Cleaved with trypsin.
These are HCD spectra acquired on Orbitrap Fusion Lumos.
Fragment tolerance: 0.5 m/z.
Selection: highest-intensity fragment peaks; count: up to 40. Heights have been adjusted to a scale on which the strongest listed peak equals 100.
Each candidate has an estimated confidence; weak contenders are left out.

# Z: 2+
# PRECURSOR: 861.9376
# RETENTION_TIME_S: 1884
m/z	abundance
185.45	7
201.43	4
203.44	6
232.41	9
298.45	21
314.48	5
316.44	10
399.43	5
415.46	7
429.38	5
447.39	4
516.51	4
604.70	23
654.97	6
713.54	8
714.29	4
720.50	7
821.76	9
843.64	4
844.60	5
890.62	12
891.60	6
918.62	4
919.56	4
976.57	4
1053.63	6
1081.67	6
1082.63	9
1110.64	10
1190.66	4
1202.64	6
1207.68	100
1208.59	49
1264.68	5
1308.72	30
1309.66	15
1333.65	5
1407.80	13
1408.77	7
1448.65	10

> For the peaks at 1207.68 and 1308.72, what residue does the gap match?
Subtraction gives 101.04, which matches the residue mass of threonine (T) (101.05).

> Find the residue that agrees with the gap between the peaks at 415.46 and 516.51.
The gap amounts to 101.05; the matching residue is threonine (T) at residue mass 101.05.

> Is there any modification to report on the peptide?
No modification to report.

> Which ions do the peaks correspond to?
y12 (1207.68) | y12 isotope (1208.59) | y13 (1308.72) | y12++ (604.70) | b3-H2O (298.45) | y13 isotope (1309.66) | y14 (1407.80) | y9 or b9 (890.62) | b3 (316.44) | y11 (1110.64) | y2 (232.41) | b4 (415.46) | y14 isotope (1408.77) | y7 (720.50) | b2 (203.44) | y10 (1053.63) | y13++ (654.97) | b5 (516.51) | y12-NH3 (1190.66)

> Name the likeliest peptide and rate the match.
TTIVTPGYGLSQSADGR
Confidence: firm
Other candidates: none in contention

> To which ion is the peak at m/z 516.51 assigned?
It is b5 at m/z 516.51: the first 5 residues (TTIVT), charge 1+.

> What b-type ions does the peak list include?
b2, b3, b4 and b5.